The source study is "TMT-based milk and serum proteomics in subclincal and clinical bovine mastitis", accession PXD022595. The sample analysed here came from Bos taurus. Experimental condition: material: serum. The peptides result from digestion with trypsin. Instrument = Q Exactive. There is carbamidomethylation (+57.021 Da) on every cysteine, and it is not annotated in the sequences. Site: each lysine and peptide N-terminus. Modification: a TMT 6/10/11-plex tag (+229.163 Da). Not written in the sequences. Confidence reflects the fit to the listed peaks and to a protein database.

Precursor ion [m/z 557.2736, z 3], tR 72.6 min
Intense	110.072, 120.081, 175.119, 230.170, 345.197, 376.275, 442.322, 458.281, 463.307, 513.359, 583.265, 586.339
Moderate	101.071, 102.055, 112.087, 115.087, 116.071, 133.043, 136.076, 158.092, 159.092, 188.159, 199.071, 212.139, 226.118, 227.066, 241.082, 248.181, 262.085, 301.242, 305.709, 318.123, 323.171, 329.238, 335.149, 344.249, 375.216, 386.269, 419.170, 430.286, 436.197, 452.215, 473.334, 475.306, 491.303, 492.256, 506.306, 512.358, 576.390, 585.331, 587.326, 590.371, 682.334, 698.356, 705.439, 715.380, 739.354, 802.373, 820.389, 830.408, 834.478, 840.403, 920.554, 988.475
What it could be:
1. DLQEDTGVFTCR (very strong, 99%)
Error: +0.6 ppm; Share of listed intensity explained: 52%; Protein match: Protein HP-20 homolog (Q2KIT0)
Fragment ions: imm(Q) at 101.07; imm(E) at 102.06; imm(R-NH3) at 112.09; imm(F) at 120.08; imm(C(cam)) at 133.04; y1-NH3 at 158.09; y1 at 175.12; cleaved tag at 230.17; internal-TC at 262.09; y2-NH3 at 318.12; y2 at 335.15; b1 at 345.20; y3-NH3 at 419.17; a2 at 430.29; y3 at 436.20; b2 at 458.28; y4 at 583.27; b3 at 586.34; y5 at 682.33; b4-NH3 at 698.36; b4 at 715.38; y6 at 739.35; b5 at 830.41; y7 at 840.40; b7 at 988.48